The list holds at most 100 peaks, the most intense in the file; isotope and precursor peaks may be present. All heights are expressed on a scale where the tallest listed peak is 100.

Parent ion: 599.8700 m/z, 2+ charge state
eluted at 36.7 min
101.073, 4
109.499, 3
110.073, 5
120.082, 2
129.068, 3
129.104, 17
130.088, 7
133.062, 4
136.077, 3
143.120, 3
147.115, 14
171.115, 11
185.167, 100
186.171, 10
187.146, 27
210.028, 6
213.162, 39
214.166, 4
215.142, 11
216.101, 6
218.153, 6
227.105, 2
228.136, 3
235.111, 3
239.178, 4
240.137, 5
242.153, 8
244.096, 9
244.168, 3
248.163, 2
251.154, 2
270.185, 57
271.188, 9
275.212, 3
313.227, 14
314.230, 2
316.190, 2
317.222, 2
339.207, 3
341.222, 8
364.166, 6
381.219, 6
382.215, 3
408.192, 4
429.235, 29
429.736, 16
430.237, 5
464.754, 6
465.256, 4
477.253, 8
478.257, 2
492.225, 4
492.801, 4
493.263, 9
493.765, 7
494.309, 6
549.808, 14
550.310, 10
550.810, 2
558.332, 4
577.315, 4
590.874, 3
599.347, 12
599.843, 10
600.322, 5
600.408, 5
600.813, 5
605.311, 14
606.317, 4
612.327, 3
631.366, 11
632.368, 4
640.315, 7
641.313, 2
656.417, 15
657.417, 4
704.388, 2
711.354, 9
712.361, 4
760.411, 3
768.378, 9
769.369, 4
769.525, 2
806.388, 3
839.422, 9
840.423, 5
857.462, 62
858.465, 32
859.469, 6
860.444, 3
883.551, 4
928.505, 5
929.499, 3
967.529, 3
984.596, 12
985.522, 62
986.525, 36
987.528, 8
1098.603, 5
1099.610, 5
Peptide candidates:
#1 TLTNLPNGLKK (0.90)
Molecular formula: C53H95N15O16
Theoretical neutral mass: 1197.7081 Da
Mass error: +14.4 ppm
Bond coverage: 5 of 10
Protein's organism: Carnobacterium divergens
Precursor neutral mass: 1197.725 Da
Order not shown by the fragments: T1-L2, N4-L5, P6-L9
Peak identities:
147.115: y1
275.212: y2
656.417: y6
883.551: y8
984.596: y9
492.801: y9^2+
215.142: b2
316.190: b3
129.104: y1-H2O
130.088: y1-NH3
187.146: a2
657.417: y6 isotope
Another precursor seems to contribute: VLGAPEHLYAK (2+), giving b2 213.162, y2 218.153, b3 270.185, b4 341.222, y3 381.219, y5 631.366, y6 760.411, y7 857.462, y8 928.505, y9 985.522, y10 1098.603

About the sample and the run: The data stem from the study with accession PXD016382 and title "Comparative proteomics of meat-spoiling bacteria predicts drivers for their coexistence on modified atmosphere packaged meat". The proteins underwent trypsin digestion. Mass spectrometer Q Exactive HF-X, fragmentation HCD.